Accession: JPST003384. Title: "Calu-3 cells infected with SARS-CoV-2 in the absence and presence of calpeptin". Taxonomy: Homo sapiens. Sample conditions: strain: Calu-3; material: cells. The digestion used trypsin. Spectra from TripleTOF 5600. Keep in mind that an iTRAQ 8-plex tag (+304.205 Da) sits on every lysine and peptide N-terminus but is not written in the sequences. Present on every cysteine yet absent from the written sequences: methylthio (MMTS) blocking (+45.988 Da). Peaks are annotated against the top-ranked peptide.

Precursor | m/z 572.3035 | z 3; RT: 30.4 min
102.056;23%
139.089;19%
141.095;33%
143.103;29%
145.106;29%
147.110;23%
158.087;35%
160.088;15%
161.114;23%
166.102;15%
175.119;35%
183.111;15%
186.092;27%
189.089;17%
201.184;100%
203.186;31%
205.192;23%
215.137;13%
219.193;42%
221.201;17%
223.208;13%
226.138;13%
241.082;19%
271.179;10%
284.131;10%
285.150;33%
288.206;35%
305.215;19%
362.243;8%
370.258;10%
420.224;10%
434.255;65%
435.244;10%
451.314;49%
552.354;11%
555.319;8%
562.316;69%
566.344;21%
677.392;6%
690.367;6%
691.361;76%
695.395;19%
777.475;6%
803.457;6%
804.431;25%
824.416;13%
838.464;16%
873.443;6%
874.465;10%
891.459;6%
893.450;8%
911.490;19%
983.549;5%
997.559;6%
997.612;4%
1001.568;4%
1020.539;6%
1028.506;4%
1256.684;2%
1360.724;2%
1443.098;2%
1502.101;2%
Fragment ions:
451.314: y1+
566.344: y2+
695.395: y3+
824.416: y4+
434.255: b1+
562.316: b2+
691.361: b3+
804.431: b4+
891.459: b5+
893.450: y5-H2O+
Hits:
- EQELSEEDK [0.99]
Modified residues: only the fixed ones; Molecular formula: C58[13C]14H119N17[15N]2O28; Calculated monoisotopic mass: 1713.8882 Da; Precursor mass error: +0.3 ppm; Explained intensity: 28%; Species: Homo sapiens; Measured neutral mass: 1713.889 Da